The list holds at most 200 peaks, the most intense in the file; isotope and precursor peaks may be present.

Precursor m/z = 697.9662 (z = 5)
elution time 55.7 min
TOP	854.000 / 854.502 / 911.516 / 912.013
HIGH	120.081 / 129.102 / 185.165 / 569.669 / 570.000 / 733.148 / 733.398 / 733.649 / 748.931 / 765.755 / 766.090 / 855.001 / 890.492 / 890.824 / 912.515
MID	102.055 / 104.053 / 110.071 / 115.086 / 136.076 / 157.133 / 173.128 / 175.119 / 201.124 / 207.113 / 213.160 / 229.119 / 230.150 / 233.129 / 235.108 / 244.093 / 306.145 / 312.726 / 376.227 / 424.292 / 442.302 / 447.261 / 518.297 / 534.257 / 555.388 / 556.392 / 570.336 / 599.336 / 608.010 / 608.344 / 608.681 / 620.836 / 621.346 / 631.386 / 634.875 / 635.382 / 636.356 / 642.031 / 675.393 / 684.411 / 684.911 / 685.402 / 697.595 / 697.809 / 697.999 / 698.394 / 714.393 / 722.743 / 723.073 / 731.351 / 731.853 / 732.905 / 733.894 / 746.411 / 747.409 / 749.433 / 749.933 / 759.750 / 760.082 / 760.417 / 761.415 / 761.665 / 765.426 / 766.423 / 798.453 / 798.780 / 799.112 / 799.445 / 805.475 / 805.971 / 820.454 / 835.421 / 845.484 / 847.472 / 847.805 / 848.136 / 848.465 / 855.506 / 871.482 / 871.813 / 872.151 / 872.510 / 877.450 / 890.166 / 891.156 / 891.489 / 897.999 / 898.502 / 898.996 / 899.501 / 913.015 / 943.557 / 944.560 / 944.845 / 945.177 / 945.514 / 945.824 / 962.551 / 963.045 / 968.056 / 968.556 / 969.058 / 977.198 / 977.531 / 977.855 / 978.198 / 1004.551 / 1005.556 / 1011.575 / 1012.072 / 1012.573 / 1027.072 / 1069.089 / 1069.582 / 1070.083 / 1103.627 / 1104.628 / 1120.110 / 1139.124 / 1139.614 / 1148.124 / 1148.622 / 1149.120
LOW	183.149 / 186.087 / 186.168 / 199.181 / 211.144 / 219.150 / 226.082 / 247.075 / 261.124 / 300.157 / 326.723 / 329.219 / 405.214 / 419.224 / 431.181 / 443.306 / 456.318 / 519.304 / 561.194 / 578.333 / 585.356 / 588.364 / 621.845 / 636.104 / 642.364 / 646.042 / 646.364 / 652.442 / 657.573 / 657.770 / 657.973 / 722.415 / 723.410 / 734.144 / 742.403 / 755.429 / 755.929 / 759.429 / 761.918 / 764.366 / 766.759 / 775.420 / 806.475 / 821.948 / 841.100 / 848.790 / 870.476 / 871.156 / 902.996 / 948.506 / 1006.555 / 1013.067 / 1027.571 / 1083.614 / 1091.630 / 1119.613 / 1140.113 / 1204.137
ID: IVYAAIDMANEGTDSIDPLEVITRAIENAKPR
Reliability: 99%
Chemical formula: C151H249N41O51S
Explained intensity: 52%
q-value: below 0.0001
From protein: Small ribosomal subunit protein uS7 (rpsG, B2UMU3)
Position in protein: 42-73
Protein's organism: Akkermansia muciniphila
Observed mass: 3484.795 Da
Order not fixed by the main ion series: I1-V2, A9-E11, T23-R24, A25-I26, E27-P31
Peak assignments:
102.055,imm E
104.053,imm M
136.076,imm Y
175.119,y1
183.149,int PL-CO
185.165,a2
186.087,int AN
186.168,a2 iso1
207.113,int YA-CO
211.144,int PL
213.160,b2
226.082,int NE-H2O
229.119,int ID
235.108,int YA
244.093,int NE
247.075,int DM
300.157,int AID
306.145,int YAA
376.227,b3
405.214,int VYAA
431.181,int DSID
447.261,b4
518.297,b5
519.304,b5 iso1
569.669,y15+++
570.000,y15+++ iso1
570.336,y15+++ iso2
578.333,y10++
608.010,y16+++
608.344,y16+++ iso1
608.681,y16+++ iso2
631.386,b6
634.875,y11++
635.382,y11++ iso1
684.411,y12++
684.911,y12++ iso1
714.393,y6
746.411,b7
747.409,b7 iso1
748.931,y13++
749.433,y13++ iso1
749.933,y13++ iso2
765.755,y21+++
766.090,y21+++ iso1
766.423,y21+++ iso2
766.759,y21+++ iso3
805.475,y14++
805.971,y14++ iso1
806.475,y14++ iso2
845.484,y15-NH3++
854.000,y15++
854.502,y15++ iso1
855.001,y15++ iso2
855.506,y15++ iso3
877.450,b8
898.502,y8
899.501,y8 iso1
902.996,y16-NH3++
911.516,y16++
912.013,y16++ iso1
912.515,y16++ iso2
913.015,y16++ iso3
968.056,y17++
968.556,y17++ iso1
969.058,y17++ iso2
1011.575,y18++
1012.072,y18++ iso1
1012.573,y18++ iso2
1013.067,y18++ iso3
1069.089,y19++
1069.582,y19++ iso1
1070.083,y19++ iso2
1119.613,y20++
1120.110,y20++ iso1
1139.124,y21-H2O++
1148.124,y21++
1148.622,y21++ iso1
1149.120,y21++ iso2
1204.137,y22-NH3++
Further peaks fit a co-eluting peptide: VTKLLPYGAFVELEKGVEGLVHVSELSWVKR/5 at m/z 697.40, with b2 201.124, b3 329.219, b4 442.302, b5 555.388, y4 588.364, b6 652.442, y5 675.393, b9 943.557, y8 1004.551, y9 1103.627

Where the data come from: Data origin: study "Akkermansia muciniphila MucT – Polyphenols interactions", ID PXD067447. Sample origin: Akkermansia muciniphila ATCC BAA-835. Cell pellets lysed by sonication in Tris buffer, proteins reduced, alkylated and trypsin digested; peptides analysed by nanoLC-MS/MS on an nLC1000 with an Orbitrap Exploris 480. Experimental condition: strain: MucT (ATCC BAA-835); material: cells; medium: basal medium; treatment: vehicle control; time: 12 h. Cleaved with trypsin. How were the spectra acquired? On Orbitrap Exploris 480, using HCD.